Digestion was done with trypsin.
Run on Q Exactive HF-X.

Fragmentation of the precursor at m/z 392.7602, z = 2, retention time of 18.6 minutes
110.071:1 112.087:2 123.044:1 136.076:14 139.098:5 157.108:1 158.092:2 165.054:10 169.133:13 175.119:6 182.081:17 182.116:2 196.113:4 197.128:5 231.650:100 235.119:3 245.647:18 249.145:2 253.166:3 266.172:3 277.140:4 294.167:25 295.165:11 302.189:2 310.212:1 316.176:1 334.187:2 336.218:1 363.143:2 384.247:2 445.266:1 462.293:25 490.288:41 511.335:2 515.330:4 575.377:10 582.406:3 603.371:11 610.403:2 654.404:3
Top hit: RLVGIAR - outside chance, 15%; RLGVALR - outside chance, 10%; RLGLLGR - outside chance, 10%; RIIGAVR - outside chance, 10%; something unlisted - uncertain, 55%
The evidence is split between these peptides.
Explained peaks (first sequence): 112.087 -> imm R-NH3, 157.108 -> y1-H2O, 158.092 -> y1-NH3, 175.119 -> y1, 253.166 -> b2-NH3, 384.247 -> prec-NH3 2+, 515.330 -> y5, 582.406 -> a6, 610.403 -> b6